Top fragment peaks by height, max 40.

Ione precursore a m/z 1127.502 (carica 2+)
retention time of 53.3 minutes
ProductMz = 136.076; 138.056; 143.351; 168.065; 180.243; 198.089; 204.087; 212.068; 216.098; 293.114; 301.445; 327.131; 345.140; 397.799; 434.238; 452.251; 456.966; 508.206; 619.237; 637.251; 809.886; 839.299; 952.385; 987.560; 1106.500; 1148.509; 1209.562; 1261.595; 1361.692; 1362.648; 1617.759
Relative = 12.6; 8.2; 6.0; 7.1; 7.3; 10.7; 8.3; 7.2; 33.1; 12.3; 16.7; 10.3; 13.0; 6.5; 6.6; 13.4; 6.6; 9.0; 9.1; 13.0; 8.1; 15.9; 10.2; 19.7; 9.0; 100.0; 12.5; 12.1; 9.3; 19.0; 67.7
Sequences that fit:
1) NTEYEPGTTIPVIDC[Carbamidomethyl]QEC[Carbamidomethyl]K 99%
Chemical formula: C94H148N24O36S2
Monoisotopic mass: 2252.9929 Da
Intensity explained: 71%
Backbone bonds with an ion: 9 of 18
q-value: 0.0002
Source protein: Mucin-5B (muc2.1, A0AC58IXE6)
Organism: Danio rerio
Neutral mass: 2252.989 Da
Annotation: 839.30 = y6 | 952.39 = y7 | 1148.51 = y9 | 1261.60 = y10 | 1362.65 = y11 | 1617.76 = y14 | 216.10 = b2 | 345.14 = b3 | 508.21 = b4 | 637.25 = b5 | 1106.50 = b10 | 198.09 = b2-H2O | 327.13 = b3-H2O | 619.24 = b5-H2O | 293.11 = internal EY | 136.08 = imm(Y)

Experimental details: The specimen is from Danio rerio. Experimental condition: material: gastrointestinal tract. Proteolysis was carried out with trypsin. Run on Q Exactive HF, fragmented with HCD.